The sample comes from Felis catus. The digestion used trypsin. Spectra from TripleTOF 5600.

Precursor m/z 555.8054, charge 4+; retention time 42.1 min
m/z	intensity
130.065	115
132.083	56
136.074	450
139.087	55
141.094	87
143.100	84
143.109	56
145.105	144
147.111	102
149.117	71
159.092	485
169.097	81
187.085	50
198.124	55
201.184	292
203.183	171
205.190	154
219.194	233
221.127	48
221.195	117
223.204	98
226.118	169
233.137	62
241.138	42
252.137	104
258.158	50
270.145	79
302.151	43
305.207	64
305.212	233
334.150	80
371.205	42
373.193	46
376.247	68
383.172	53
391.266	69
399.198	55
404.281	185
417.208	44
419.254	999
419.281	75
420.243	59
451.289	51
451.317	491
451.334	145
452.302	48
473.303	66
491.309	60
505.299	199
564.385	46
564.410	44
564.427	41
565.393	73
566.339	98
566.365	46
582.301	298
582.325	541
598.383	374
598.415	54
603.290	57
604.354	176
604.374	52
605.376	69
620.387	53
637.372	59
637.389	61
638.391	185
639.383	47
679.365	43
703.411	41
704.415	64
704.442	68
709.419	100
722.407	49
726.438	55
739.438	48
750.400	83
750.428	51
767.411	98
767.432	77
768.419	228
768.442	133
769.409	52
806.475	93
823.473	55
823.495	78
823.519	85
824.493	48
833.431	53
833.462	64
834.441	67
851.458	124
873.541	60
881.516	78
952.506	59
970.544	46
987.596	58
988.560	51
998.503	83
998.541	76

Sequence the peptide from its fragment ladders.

The precursor has m/z 555.8054 and charge 4+, which gives a neutral mass of 2219.192 Da.

y series, read from the C-terminus, starting from water plus a proton (19.018):
y1 451.317: +432.299 = K(+304.21)
y2 598.383: +147.066 = F
y3 726.438: +128.055 = Q
y4 823.495: +97.057 = P
Delta mass, final y ion to intact peptide (MH+): 1396.70 = a stretch of undetermined residues

b ladder, starting at 1.007 for a proton, read from the N-terminus:
b1 419.254: +418.247 = N with the terminal +304.21
b2 582.325: +163.071 = Y
b3 679.365: +97.040 = P
b4 750.400: +71.035 = A
b5 851.458: +101.058 = T
b6 998.541: +147.083 = F

b 998.541 plus y 823.495 differs from the neutral mass plus two protons by 399.17 = a stretch of undetermined residues

These steps get as far as [+304.2054]-NYPATF(399.17 Da)PQFK[+304.2054], leaving the gaps open.

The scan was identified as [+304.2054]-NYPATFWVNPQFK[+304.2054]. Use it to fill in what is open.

The gap of 399.17 is WVN, calculated 399.191.
Its calculated mass is 2219.199 Da, and the precursor gives 2219.192.

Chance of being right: 99%
Fragment ions: y1 = 451.317; y2 = 598.383; y3 = 726.438; y4 = 823.495; b1 = 419.254; b2 = 582.325; b3 = 679.365; b4 = 750.400; b5 = 851.458; b6 = 998.541; y3-17 = 709.419; y4-17 = 806.475; b5-18 = 833.431; b5-17 = 834.441; a1 = 391.266; a4 = 722.407; int PAT = 270.145; int PATF = 417.208; int PATFW = 603.290; imm Y = 136.074; imm W = 159.092; intact tag = 305.212; y4 M+1 = 824.493